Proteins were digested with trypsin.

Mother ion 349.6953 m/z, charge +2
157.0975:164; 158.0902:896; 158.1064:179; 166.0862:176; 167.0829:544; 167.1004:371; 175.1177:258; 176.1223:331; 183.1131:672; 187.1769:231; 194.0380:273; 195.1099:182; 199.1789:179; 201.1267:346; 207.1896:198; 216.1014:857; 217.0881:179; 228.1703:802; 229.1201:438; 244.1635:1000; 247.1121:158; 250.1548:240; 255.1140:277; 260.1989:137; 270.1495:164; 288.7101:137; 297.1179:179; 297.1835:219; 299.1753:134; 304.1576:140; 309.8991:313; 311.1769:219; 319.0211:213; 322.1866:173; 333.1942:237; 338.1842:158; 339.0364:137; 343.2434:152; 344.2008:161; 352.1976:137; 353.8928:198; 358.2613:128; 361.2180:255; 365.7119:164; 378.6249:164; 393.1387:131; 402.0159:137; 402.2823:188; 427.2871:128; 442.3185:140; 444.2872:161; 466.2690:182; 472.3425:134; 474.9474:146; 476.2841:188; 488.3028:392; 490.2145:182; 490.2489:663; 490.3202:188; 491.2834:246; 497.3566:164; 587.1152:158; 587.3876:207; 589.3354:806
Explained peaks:
- 244.1635: y2
- 311.1769: b4
- 270.1495: y6-NH3^2
Sequences that fit:
1. AAPAGSPK, 0.90
Chemical formula: C30H51N9O10 | Intensity explained: 8% | Bond coverage: 2 of 7 | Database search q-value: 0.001 | Neutral mass: 697.376 Da | Order not fixed by the main ion series: A1-A4, G5-S6, P7-K8